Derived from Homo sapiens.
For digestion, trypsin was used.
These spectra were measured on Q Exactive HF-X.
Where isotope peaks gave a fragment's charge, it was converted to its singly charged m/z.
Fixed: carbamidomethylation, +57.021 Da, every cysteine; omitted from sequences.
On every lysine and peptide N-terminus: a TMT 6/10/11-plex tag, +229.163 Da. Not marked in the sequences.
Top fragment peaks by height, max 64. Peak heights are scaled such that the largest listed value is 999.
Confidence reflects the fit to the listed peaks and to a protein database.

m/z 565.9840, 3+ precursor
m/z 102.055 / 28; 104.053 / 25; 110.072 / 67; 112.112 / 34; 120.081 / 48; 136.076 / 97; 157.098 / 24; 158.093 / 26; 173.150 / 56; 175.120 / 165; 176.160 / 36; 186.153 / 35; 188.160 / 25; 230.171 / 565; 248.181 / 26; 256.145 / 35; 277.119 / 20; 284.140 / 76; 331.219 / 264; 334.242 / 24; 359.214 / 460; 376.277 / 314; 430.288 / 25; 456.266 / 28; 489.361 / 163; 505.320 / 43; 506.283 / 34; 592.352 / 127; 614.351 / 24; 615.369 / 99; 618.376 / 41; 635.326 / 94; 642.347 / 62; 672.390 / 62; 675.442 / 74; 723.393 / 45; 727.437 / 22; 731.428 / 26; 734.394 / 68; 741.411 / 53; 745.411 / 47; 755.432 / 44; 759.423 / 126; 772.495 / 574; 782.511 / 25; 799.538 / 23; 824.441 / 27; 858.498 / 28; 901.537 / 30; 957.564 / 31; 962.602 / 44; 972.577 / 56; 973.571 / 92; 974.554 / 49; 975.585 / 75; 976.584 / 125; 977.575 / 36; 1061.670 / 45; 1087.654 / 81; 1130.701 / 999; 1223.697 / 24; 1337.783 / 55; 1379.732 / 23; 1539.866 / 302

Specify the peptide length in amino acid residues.
Its length is 12 residues.

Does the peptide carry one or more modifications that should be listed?
Negative.

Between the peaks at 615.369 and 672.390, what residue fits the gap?
Delta = 57.021; match: glycine (G) (residue mass 57.021).

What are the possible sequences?
1) SLNAGSLTMSEK (firm, 99%)

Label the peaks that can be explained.
imm. E = 102.055, imm. M = 104.053, cleaved tag = 230.171, y1 = 376.277, b2 = 430.288, y2 = 505.320, y3 = 592.352, b4 = 615.369, b5 = 672.390, y4 = 723.393, a6 = 731.428, b6-H2O = 741.411, b6 = 759.423, y5 = 824.441, y11 = 1379.732